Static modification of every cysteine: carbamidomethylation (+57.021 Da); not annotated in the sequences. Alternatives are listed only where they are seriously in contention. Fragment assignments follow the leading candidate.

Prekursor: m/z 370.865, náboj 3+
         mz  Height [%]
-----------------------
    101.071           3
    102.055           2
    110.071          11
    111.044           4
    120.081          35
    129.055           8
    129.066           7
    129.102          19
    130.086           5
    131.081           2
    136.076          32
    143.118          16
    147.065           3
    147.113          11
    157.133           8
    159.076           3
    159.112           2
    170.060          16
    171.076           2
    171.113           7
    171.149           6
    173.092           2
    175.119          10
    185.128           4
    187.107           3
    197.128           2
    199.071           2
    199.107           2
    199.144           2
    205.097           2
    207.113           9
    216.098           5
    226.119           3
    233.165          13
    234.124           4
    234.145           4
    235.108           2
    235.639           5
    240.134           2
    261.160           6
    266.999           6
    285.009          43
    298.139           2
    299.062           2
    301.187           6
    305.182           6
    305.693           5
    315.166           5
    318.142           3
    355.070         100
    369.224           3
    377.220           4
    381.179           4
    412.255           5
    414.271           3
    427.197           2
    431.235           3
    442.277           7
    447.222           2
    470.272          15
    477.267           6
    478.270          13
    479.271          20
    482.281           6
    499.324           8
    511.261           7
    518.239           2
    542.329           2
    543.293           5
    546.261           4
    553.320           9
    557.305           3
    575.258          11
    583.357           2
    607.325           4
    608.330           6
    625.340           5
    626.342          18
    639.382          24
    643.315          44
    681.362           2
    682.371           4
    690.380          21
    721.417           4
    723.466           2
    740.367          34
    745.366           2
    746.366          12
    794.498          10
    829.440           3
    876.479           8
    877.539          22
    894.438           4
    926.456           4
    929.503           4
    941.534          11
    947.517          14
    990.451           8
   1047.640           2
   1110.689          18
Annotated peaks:
mz,ion
110.071,imm(H)
136.076,imm(Y)
175.119,y1
207.113,a2
235.108,b2
482.281,y4
553.320,y5
690.380,y6
876.479,y8
929.503,y9-H2O
947.517,y9
Sequence: YASVHAHLGR
Conf.: 90%
Modifications: none; Molecular formula: C49H75N17O13; Monoisotopic mass: 1109.5730 Da; Matched intensity: 14%; Bond coverage: 6 of 9; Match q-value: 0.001; Observed mass: 1109.573 Da; Stretches of unproven order: S3-V4, H7-G9

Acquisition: The sample material stems from Nicotiana benthamiana. The digest was prepared with trypsin. Peaks come from MaxQuant's processed lists, in which most multiply charged fragments are given as 1+.